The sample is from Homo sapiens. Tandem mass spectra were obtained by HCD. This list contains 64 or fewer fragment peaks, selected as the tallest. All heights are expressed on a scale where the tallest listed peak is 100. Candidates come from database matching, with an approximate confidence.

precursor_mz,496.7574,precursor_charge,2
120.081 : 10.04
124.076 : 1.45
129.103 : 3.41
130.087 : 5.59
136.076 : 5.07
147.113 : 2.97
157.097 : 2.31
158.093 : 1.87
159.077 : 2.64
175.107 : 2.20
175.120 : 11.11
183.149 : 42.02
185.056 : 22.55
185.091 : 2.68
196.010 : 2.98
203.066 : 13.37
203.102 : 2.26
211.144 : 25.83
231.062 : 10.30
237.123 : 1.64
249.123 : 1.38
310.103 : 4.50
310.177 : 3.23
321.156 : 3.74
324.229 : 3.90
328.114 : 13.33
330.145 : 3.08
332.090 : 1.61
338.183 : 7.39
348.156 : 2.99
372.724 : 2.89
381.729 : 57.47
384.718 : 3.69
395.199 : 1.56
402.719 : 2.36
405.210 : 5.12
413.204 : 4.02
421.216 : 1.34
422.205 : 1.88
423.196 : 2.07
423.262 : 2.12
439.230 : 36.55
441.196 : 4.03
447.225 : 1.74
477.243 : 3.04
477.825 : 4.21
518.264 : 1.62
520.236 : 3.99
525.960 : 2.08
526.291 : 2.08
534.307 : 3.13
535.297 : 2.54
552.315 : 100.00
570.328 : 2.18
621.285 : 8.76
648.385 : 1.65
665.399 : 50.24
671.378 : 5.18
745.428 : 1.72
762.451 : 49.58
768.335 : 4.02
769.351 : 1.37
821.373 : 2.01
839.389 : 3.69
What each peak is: {"y1": 175.120, "y2": 338.183, "y3": 439.230, "y4": 552.315, "y5": 665.399, "y6": 762.451, "y6++": 381.729, "b2": 231.062, "b3": 328.114, "b4": 441.196, "y1-NH3": 158.093, "y2-NH3": 321.156, "y3-H2O": 421.216, "y3-NH3": 422.205, "y4-H2O": 534.307, "y6-NH3": 745.428, "y6-H2O++": 372.724, "b3-H2O": 310.103, "a2": 203.066, "a4": 413.204, "internal PL-CO": 183.149, "internal PL": 211.144, "internal PLL": 324.229, "Imm-Y": 136.076}
Possible peptides:
1) DDPLLTYR 99%
PTMs: none | Chemical formula: C44H69N11O15 | Explained intensity: 76% | Protein: Prelamin-A/C (LMNA, P02545) | Observed mass: 991.500 Da | Order taken from the database: none